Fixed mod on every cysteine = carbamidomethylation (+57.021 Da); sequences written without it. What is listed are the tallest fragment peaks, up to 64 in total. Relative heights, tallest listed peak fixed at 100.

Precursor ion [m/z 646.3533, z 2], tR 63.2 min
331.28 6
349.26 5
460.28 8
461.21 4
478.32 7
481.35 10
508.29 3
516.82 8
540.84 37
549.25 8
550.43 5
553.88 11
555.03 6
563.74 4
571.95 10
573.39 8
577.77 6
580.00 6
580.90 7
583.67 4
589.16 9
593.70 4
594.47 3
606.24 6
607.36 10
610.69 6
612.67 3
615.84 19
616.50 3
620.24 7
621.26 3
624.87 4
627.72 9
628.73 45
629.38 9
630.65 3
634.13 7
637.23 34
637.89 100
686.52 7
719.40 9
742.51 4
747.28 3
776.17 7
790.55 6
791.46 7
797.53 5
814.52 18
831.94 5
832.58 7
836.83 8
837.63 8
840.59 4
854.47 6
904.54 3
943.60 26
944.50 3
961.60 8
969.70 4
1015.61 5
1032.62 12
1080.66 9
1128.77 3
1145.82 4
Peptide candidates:
1. (+26.02)-ANHEQIIEAIK (75%)
Neutral mass: 1290.692 Da
Marked peaks: {"349.26": "b_3", "460.28": "b_4-H2O or y_4", "478.32": "b_4", "481.35": "b_8++", "540.84": "y_9++", "573.39": "y_5", "589.16": "y_10-H2O++ or b_5-NH3", "606.24": "b_5", "637.23": "precursor-H2O++", "686.52": "y_6", "719.40": "b_6", "797.53": "y_7-NH3", "814.52": "y_7", "832.58": "b_7", "943.60": "y_8", "961.60": "b_8", "1015.61": "b_9-NH3", "1032.62": "b_9", "1080.66": "y_9"}

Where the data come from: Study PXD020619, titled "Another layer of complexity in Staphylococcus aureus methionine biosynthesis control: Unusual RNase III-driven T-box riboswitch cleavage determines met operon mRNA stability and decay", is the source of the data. Sample origin: Staphylococcus aureus subsp. aureus str. Newman. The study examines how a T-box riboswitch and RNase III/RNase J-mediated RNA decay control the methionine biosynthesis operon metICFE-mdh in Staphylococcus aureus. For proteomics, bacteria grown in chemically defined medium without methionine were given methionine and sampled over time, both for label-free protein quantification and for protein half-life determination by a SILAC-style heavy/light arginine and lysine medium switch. Digestion: trypsin. The peptide ions were fragmented by CID. Low-resolution MS/MS; allow 0.5 m/z on fragment masses.